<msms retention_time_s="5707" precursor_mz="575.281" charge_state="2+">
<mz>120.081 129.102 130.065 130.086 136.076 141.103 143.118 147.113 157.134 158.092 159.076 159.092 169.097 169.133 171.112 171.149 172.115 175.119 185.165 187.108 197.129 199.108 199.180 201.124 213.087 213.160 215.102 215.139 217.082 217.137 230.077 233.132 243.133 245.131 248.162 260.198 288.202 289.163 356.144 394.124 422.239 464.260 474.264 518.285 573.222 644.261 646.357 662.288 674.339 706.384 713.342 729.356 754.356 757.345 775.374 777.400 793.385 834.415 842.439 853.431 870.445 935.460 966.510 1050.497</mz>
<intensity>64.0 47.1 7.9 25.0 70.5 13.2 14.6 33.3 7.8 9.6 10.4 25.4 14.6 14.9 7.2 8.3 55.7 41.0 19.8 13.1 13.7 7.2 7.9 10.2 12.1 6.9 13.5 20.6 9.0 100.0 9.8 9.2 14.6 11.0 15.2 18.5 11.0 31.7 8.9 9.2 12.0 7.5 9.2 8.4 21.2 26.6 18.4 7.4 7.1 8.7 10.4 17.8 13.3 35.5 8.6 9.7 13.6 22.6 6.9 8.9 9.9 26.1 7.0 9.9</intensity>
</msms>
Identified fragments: 175.12 y1 +R, 288.20 y2 +I, 646.36 y5 +QET, 777.40 y6 +M, 834.42 y7 +G, 935.46 y8 +T, 1050.50 y9 +D, 215.10 b2 +VD, 158.09 y1-NH3, 187.11 a2
Likeliest peptide: VDTGMQETIR
Estimated probability: 0.99
Monoisotopic mass: 1148.5496 Da
Intensity explained: 15%
Cleavages seen: 7 of 9
From protein: Short-chain alcohol dehydrogenases SDR (Rmet_1035, Q1LPK5)
Protein's organism: Cupriavidus metallidurans
Observed mass: 1148.547 Da
Cleavage: one end was not made by the enzyme
Order not fixed by the main ion series: Q6-T8

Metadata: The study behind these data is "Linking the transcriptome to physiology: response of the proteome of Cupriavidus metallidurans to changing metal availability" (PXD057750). The specimen is from Cupriavidus metallidurans CH34. Recorded for this sample: medium: Tris-buffered mineral salt medium with sodium gluconate. The sample was digested using trypsin. Instrument = Orbitrap Exploris 480; fragmentation = HCD.